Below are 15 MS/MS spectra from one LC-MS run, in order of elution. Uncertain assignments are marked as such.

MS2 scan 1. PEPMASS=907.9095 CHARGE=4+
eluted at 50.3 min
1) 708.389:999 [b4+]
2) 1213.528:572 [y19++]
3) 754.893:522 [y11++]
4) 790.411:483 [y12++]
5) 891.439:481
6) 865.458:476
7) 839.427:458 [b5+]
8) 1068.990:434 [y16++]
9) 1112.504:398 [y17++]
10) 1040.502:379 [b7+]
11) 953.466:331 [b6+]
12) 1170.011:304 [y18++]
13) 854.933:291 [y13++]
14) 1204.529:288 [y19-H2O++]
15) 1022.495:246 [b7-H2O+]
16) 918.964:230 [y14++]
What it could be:
* (+304.21)-SSTQMNSYSDSGY(+79.97)QEAGSFHNSQNVSK(+304.21) | leaning, 80%
* other | doubtful, 20%

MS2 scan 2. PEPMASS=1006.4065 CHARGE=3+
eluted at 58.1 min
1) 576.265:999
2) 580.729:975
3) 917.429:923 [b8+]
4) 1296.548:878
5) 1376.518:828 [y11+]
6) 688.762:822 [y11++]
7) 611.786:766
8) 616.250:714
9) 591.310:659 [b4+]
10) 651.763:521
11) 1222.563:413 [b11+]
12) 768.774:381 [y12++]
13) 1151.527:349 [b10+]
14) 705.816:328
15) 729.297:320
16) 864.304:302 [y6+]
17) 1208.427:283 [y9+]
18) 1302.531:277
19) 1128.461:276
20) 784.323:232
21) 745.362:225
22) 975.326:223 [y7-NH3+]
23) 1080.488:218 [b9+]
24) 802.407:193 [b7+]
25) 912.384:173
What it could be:
* (+304.21)-DGGGPGGDYAAMGAC(+57.02)PASEQGY(+79.97)EEMR | fairly confident, 90%
Order not shown by the fragments: D1-G4, P5-G7, M12-A14, P16-A17, S18-Q20, G21-R26

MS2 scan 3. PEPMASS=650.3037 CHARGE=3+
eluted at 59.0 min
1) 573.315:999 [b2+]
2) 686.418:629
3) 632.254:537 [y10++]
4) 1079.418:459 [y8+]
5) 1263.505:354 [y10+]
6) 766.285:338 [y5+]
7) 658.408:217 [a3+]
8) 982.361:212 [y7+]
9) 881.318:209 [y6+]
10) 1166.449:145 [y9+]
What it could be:
* (+304.21)-MHLPSPTDSNFY(+79.97)R | confident, 99%
Order not shown by the fragments: M1-H2, S9-R13

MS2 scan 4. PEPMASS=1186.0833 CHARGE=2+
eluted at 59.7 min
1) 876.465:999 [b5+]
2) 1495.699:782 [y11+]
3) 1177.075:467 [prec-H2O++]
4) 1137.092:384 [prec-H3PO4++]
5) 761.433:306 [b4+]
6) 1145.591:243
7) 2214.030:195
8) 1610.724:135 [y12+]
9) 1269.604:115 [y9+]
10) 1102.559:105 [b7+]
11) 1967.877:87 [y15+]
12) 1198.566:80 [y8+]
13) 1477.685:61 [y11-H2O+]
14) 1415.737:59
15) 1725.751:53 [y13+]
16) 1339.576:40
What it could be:
* (+304.21)-VLEDDPEATY(+79.97)TTSGGK(+304.21) | fairly confident, 90%
Order not shown by the fragments: L2-E3, P6-E7, T9-K16

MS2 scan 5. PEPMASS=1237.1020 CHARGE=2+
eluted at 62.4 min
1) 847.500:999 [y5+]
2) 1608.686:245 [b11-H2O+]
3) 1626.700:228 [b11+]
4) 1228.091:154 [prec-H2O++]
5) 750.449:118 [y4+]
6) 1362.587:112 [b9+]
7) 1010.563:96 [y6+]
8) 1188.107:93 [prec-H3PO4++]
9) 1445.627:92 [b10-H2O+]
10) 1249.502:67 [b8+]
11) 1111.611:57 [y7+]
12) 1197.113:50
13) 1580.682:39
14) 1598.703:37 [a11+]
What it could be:
* (+304.21)-GQESEY(+79.97)GNITYPPAMK(+304.21) | fairly confident, 90%
Order not shown by the fragments: G1-N8, P13-K16

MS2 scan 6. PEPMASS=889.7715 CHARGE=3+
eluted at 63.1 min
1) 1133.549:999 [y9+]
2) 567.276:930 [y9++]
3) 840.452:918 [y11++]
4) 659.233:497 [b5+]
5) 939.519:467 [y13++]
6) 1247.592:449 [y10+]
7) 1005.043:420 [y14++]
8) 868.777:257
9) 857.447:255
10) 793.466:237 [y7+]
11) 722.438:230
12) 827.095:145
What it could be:
* (+42.01)-M(+15.99)DPQEMVVK(+304.21)NPY(+79.97)AHISIPR | fairly confident, 85%
* other | doubtful, 15%
Order not shown by the fragments: M1-E5, P11-Y12, A13-R19

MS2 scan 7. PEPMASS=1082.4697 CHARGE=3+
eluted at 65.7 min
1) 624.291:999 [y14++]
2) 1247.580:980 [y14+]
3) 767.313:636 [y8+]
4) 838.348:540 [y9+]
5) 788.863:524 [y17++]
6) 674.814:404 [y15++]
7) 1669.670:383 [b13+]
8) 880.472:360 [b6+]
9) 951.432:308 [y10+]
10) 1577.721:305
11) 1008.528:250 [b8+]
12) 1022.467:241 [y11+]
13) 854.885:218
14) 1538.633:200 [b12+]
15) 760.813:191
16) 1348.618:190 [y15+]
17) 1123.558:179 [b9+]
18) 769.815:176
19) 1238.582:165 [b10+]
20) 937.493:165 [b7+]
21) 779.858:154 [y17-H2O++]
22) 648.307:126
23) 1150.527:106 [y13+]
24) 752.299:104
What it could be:
* (+304.21)-SSSSNLGADDGY(+79.97)MPMTPGAALAGSGSGSC(+57.02)R | fairly confident, 90%
Order not shown by the fragments: S1-L6, G11-Y12, P14-M15, G18-A19, G23-R30

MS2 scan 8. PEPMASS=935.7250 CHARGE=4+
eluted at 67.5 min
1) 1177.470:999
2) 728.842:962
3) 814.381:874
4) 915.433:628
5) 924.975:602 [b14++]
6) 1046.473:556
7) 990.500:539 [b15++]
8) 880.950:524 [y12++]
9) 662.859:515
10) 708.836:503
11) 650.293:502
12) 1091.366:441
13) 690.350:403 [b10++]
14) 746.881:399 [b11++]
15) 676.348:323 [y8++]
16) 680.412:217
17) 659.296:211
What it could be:
* (+304.21)-VSGDYGHPVYIVQEMPPQSPANIY(+79.97)YK(+304.21)V | doubtful, 30%
* (+304.21)-VSGDYGHPVYIVQEMPPQSPANIYY(+79.97)K(+304.21)V | doubtful, 30%
* other | tentative, 40%
Localization is not certain.

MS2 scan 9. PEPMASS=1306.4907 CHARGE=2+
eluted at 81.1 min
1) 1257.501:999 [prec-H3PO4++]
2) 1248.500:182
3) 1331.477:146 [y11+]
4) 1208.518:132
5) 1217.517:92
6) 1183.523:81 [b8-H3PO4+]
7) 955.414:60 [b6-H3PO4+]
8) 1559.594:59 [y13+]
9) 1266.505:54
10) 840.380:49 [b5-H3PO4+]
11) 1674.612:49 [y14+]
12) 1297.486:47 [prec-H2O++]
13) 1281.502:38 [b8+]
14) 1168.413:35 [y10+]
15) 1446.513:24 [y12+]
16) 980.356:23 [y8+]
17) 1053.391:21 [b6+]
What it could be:
* (+304.21)-S(+79.97)MGYDDLDYGMMSDY(+79.97)GTAR | fairly confident, 90%
Order not shown by the fragments: S1-D5, G10-M11, M12-R19

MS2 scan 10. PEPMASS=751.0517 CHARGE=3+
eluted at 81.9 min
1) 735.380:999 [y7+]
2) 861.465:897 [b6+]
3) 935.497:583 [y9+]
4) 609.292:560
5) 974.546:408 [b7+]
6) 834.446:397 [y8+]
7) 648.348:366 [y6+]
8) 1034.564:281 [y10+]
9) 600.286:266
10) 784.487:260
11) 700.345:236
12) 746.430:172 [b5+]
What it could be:
* (+304.21)-LSPGSDIY(+79.97)VTVSSMALAR | fairly confident, 90%
Order not shown by the fragments: L1-S5, S13-R18

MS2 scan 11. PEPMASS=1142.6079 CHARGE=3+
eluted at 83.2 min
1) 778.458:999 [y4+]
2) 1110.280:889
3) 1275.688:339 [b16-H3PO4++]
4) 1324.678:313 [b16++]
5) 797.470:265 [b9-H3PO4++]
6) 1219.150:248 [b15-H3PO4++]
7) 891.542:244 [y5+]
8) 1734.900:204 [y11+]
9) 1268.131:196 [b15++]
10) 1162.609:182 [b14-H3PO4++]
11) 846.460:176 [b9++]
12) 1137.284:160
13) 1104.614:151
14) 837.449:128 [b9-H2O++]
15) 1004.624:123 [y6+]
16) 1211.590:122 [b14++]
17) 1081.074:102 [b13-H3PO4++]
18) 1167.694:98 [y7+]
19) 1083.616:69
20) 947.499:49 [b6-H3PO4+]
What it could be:
* (+304.21)-S(+79.97)LTETELTK(+304.21)PNY(+79.97)LYLLPTEK(+304.21) | tentative, 45%
* (+304.21)-SLTET(+79.97)ELTK(+304.21)PNY(+79.97)LYLLPTEK(+304.21) | doubtful, 20%
* (+304.21)-SLT(+79.97)ETELTK(+304.21)PNY(+79.97)LYLLPTEK(+304.21) | doubtful, 15%
* (+304.21)-SLTETELT(+79.97)K(+304.21)PNY(+79.97)LYLLPTEK(+304.21) | doubtful, 5%
* other | doubtful, 15%
Localization is not certain.

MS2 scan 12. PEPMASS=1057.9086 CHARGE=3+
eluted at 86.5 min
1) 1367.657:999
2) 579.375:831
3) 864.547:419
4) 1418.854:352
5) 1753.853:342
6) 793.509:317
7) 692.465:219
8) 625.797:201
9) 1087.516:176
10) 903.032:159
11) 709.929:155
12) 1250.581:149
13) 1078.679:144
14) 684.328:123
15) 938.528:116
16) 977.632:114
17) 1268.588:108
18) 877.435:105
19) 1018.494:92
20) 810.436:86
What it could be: unidentified

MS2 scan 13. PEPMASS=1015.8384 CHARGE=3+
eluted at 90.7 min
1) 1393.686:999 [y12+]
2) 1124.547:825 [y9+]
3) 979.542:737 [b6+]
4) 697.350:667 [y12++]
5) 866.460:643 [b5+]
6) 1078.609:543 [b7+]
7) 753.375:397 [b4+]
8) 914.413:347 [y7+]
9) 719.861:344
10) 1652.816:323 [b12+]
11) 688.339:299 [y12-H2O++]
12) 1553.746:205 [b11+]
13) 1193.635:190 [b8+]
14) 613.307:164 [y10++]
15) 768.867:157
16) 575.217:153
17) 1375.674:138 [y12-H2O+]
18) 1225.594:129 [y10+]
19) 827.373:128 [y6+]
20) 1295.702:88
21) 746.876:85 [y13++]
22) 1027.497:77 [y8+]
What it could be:
* (+304.21)-EFGDLLVDNMDVPATPLSAY(+79.97)QIPR | confident, 99%
Order not shown by the fragments: E1-D4, N9-D11, P13-A14, A19-R24

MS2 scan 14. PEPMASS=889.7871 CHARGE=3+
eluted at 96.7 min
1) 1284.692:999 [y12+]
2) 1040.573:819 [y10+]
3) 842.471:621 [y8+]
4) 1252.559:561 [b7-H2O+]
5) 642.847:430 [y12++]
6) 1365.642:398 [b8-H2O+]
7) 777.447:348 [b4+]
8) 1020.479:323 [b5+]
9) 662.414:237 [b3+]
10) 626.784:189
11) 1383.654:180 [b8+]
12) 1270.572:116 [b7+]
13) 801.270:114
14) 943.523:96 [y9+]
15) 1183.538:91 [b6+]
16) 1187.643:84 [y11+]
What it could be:
* (+304.21)-FPLDY(+79.97)YSIPFPTPTTPLTGR | fairly confident, 95%
Order not shown by the fragments: F1-L3, P13-R20

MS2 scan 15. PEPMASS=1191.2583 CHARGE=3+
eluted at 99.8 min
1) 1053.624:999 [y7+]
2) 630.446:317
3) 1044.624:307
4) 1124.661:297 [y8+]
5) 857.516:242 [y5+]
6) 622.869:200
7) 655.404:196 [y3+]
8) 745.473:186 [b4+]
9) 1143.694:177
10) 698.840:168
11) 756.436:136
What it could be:
* (+304.21)-VDLIY(+79.97)QNTTAMTIY(+79.97)ENLAPVTTFGK(+304.21) | doubtful, 25%
* (+304.21)-VDLIY(+79.97)QNT(+79.97)TAMTIYENLAPVTTFGK(+304.21) | doubtful, 5%
* (+304.21)-VDLIY(+79.97)QNTTAMT(+79.97)IYENLAPVTTFGK(+304.21) | doubtful, 5%
* (+304.21)-VDLIY(+79.97)QNTT(+79.97)AMTIYENLAPVTTFGK(+304.21) | doubtful, 5%
* other | tentative, 60%
Localization is not certain.

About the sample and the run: Organism of origin: Homo sapiens. Conditions of this sample: strain: Cuto28 (ROS1 fusion lung adenocarcinoma cell line); material: cells. Proteolytic enzyme: trypsin. MS/MS acquired on Q Exactive.